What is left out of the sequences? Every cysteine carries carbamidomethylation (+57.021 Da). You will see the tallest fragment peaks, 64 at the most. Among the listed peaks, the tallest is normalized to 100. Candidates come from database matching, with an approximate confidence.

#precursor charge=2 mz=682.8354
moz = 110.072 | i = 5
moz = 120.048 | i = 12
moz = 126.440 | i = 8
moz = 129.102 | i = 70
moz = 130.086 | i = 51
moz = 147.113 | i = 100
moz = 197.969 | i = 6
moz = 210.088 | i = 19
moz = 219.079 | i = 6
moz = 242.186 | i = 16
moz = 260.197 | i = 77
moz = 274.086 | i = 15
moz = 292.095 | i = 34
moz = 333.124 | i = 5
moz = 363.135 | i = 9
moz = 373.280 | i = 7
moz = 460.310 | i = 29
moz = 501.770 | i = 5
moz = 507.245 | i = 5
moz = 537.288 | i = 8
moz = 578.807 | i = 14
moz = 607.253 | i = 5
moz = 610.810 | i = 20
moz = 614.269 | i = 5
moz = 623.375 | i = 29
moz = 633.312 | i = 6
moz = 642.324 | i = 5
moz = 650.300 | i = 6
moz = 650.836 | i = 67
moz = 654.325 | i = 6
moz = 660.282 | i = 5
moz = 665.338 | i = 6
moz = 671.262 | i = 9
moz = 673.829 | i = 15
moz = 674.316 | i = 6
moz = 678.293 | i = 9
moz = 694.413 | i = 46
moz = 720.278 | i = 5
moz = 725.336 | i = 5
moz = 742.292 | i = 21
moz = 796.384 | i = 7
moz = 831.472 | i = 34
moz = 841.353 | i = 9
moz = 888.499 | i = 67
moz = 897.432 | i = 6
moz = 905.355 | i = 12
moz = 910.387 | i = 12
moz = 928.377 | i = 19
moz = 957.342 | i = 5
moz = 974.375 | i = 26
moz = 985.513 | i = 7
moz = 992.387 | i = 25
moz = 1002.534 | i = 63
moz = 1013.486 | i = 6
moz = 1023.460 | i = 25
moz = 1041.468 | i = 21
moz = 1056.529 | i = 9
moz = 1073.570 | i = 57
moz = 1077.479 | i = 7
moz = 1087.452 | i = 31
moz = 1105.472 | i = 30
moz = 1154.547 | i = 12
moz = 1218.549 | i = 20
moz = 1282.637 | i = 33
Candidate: GSM[Oxidation]ANGHAYSILK (99%)
Molecular formula: C58H93N17O19S | Theoretical neutral mass: 1363.6554 Da | Mass error: +0.6 ppm | Bond coverage: 12 of 12 | Taxon: Sordaria macrospora | Neutral mass: 1363.656 Da | Order not fixed by the main ion series: none
Peaks accounted for: {"147.113": "y1", "260.197": "y2", "129.102": "y1-H2O", "650.836": "precursor-CH4SO++", "888.499": "y8", "1002.534": "y9", "1073.570": "y10", "130.086": "y1-NH3", "694.413": "y6", "292.095": "b3", "831.472": "y7", "1087.452": "b11-H2O", "1105.472": "b11", "460.310": "y4", "623.375": "y5", "974.375": "b10-H2O", "992.387": "b10", "1041.468": "b11-CH4SO", "742.292": "b8", "1218.549": "b12", "610.810": "y11++", "242.186": "y2-H2O", "274.086": "b3-H2O", "673.829": "precursor-H2O++", "578.807": "y11-CH4SO++", "905.355": "b9", "841.353": "b9-CH4SO", "363.135": "b4", "671.262": "b7", "678.293": "b8-CH4SO", "537.288": "y10++", "373.280": "y3", "985.513": "y9-NH3", "1077.479": "a11", "674.316": "precursor-NH3++", "654.325": "y12++", "219.079": "internal M[Oxidation]A", "110.072": "immonium H", "607.253": "b7-CH4SO", "501.770": "y9++", "333.124": "internal M[Oxidation]AN"}

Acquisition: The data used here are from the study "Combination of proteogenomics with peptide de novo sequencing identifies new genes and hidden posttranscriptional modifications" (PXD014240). The sample derives from Sordaria macrospora. Recorded for this sample: strain: R19027 (wild type); genotype: wild type; genome: PRJNA391581; material: mycelium; time: 7 days; medium: BMM liquid medium; method: trypsin digestion, pH 8. The digesting enzyme was trypsin.